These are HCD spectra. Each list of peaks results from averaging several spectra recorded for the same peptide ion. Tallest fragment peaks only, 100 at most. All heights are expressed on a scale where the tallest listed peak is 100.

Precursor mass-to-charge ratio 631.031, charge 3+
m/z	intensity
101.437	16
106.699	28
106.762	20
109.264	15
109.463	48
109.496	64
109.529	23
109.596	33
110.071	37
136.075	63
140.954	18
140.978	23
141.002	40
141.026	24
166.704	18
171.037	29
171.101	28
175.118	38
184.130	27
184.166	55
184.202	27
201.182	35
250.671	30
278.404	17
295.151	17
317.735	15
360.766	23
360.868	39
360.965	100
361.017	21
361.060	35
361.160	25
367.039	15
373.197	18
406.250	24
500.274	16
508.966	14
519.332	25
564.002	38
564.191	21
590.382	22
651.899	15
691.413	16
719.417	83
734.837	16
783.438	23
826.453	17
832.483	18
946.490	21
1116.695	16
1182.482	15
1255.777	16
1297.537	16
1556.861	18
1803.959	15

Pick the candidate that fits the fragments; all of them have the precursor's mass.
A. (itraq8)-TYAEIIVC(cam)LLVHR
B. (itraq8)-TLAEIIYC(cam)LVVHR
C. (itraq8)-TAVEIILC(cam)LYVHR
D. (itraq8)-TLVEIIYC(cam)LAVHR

Option B. Matched ions (b and y): 2 for A, 8 for B, 2 for C and 3 for D.

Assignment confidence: 99%
Identified fragments: y1 = 175.118, y6 = 783.438, y7 = 946.490, b1 = 406.250, b2 = 519.332, b3 = 590.382, b4 = 719.417, b5 = 832.483, y2-NH3 = 295.151, Imm-H = 110.071, Imm-Y = 136.075